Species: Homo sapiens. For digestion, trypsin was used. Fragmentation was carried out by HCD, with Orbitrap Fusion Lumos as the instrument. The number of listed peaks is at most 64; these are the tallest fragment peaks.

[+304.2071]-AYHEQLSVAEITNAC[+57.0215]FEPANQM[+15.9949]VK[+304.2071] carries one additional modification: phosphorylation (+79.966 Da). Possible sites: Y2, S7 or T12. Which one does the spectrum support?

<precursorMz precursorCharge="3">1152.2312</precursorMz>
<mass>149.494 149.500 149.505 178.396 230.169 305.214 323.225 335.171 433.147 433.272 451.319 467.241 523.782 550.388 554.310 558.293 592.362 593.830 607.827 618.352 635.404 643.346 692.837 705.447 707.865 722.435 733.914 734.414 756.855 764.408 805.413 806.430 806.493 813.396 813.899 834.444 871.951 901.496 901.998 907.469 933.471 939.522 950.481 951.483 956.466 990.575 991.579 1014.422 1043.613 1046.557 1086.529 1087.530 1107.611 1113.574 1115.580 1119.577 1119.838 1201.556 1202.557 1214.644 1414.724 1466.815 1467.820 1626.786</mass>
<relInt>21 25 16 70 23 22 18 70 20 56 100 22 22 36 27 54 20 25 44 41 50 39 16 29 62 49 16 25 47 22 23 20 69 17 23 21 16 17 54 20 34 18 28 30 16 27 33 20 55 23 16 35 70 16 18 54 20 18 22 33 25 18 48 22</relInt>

The residue carrying it is S7: [+304.2071]-AYHEQLS[+79.9663]VAEITNAC[+57.0215]FEPANQM[+15.9949]VK[+304.2071]. With the modification on S7 there is a fit to b4 at 805.413, b5 at 933.471 and b6 at 1046.557; with it on Y2 there is not. Putting the modification on S7 matches b10^2 at 756.855 and b11^2 at 813.396; putting it on T12 does not.

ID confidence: near certain
Peak assignments: 305.214 is tag ion | 451.319 is y1 | 467.241 is b5^2 | 523.782 is b6^2 | 550.388 is y2 | 554.310 is y7^2 | 558.293 is b7-H3PO4^2 | 607.827 is b8-H3PO4^2 | 643.346 is b9-H3PO4^2 | 707.865 is b10-H3PO4^2 | 756.855 is b10^2 | 764.408 is b11-H3PO4^2 | 805.413 is b4 | 813.396 is b11^2 | 813.899 is b11^2+i | 871.951 is b13-H3PO4^2 | 907.469 is b14-H3PO4^2 | 933.471 is b5 | 939.522 is y5 | 956.466 is b14^2 | 1043.613 is y7-CH4SO | 1046.557 is b6 | 1107.611 is y7 | 1115.580 is b7-H3PO4 | 1214.644 is b8-H3PO4 | 1414.724 is b10-H3PO4